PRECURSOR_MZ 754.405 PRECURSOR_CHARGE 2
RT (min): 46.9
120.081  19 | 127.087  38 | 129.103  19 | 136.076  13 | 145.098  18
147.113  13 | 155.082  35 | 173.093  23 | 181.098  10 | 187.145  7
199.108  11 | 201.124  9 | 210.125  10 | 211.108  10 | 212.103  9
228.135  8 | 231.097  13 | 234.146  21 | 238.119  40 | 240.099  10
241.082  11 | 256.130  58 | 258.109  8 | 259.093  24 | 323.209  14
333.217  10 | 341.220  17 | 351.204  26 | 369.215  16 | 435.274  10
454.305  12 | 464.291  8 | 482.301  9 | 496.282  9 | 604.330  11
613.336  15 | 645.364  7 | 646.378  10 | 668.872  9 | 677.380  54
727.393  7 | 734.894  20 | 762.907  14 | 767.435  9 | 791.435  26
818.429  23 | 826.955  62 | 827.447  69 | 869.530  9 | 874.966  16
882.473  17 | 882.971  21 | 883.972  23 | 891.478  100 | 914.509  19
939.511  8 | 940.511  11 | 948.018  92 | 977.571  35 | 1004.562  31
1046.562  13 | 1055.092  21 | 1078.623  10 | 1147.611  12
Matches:
* TAEQTPLSALYVSK 90%
Modified residues: none | Chemical formula: C67H110N16O23 | Calculated monoisotopic mass: 1506.7930 Da | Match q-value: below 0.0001
Peaks accounted for: 147.113 = y(1), 234.146 = y(2), 333.217 = y(3), 496.282 = y(4), 767.435 = y(7), 977.571 = y(9), 1078.623 = y(10), 173.093 = b(2), 129.103 = y(1)-H2O, 155.082 = b(2)-H2O, 145.098 = a(2), 136.076 = imm. Y

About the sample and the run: Protein digestion was performed with trypsin. Fragmentation: HCD.